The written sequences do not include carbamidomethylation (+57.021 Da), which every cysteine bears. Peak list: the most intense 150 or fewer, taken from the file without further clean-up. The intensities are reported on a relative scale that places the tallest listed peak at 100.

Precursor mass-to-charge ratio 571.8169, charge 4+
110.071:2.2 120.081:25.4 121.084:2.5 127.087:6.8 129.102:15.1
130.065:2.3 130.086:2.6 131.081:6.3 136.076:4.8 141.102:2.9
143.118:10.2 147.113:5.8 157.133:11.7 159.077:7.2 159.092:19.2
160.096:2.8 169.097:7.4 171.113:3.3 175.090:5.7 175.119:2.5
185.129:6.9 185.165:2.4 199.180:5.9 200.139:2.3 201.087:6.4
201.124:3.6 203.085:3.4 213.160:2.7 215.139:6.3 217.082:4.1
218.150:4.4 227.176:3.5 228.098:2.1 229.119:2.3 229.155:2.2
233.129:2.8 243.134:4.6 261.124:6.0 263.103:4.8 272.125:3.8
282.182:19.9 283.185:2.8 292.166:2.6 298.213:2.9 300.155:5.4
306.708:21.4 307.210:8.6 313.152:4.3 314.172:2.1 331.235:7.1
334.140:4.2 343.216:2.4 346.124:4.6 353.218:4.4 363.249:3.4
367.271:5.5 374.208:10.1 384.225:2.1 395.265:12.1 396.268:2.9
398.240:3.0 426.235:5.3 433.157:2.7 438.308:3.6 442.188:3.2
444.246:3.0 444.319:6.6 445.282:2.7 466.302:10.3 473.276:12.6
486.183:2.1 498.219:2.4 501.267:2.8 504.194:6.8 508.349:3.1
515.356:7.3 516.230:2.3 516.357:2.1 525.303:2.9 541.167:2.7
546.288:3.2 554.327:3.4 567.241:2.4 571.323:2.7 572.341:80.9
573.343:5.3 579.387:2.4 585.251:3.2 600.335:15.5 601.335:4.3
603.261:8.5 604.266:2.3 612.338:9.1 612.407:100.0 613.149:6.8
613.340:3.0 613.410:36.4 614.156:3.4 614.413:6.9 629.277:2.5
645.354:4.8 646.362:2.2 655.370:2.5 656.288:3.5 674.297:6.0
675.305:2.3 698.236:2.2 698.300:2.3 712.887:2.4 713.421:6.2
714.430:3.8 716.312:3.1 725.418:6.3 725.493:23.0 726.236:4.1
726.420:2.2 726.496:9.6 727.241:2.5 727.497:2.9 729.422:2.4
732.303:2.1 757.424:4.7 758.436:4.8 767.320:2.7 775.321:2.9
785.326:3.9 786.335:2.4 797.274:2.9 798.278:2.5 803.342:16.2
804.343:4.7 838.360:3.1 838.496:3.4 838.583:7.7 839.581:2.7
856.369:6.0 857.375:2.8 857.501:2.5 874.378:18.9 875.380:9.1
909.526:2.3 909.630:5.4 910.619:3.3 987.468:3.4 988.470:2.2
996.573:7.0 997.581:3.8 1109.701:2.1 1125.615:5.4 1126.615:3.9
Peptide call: GISKDVIFDALESALISSYKK
Conf.: 99%
PTMs: none
Calculated mass: 2283.2362 Da
Error: +1.0 ppm
Matched intensity: 24%
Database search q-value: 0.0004
Measured neutral mass: 2283.238 Da
Annotation:
ion	m/z
y1	147.113
y4	525.303
y5	612.338
y6	725.418
y7	838.496
y9	996.573
y10	1125.615
y12(2+)	655.370
y13(2+)	712.887
b2	171.113
b5	501.267
b6	600.335
b7	713.421
y1-H2O	129.102
y1-NH3	130.086
a2	143.118
a6	572.341
immonium F	120.081
immonium Y	136.076
immonium F iso1	121.084
a6 iso1	573.343
b6 iso1	601.335
y5 iso1	613.340
b7 iso1	714.430
y6 iso1	726.420
y9 iso1	997.581
y10 iso1	1126.615

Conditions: Digested with trypsin. The measurements used Orbitrap Exploris 480 as the mass spectrometer and HCD for fragmentation.